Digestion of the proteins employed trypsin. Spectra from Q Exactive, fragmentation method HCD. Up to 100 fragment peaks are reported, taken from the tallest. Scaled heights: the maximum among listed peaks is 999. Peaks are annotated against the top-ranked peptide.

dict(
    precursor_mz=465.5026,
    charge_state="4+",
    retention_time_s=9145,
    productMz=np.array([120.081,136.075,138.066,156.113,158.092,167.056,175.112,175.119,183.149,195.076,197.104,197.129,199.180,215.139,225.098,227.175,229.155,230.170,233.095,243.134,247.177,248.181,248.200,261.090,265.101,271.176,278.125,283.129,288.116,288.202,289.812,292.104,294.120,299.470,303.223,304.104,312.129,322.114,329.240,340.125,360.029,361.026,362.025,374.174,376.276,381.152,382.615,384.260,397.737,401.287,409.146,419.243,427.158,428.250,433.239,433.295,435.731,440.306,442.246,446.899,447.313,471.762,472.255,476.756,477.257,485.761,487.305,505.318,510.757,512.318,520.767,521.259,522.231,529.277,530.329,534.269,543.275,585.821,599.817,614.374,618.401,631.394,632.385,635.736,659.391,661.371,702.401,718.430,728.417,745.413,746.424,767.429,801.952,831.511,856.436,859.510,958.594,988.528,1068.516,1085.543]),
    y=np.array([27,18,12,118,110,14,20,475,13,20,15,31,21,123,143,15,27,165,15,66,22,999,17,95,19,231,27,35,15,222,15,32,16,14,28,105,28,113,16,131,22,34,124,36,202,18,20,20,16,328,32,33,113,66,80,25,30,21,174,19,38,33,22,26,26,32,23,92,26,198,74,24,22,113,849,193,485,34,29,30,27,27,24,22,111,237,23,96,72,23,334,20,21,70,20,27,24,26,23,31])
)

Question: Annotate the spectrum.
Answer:
175.119 y1 +R
288.202 y2 +L
401.287 y3 +I
530.329 y4 +E
661.371 y5 +M
435.731 b6++
1085.543 b8 +TN
543.275 b8++
599.817 b9++ +I
158.092 y1-NH3
271.176 y2-NH3
384.260 y3-NH3
512.318 y4-H2O
1068.516 b8-NH3
534.269 b8-H2O++
197.104 internal SH-CO
197.129 internal LT-H2O
199.180 internal IL-CO
215.139 internal LT
225.098 internal SH
227.175 internal IL
233.095 internal ME-CO
243.134 internal EI
261.090 internal ME
294.120 internal SHS-H2O
312.129 internal SHS
374.174 internal IME
230.170 tag ion

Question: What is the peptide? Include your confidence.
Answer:
1) (+229.16)-DSHSLTTNIMEILR (confidence 99%)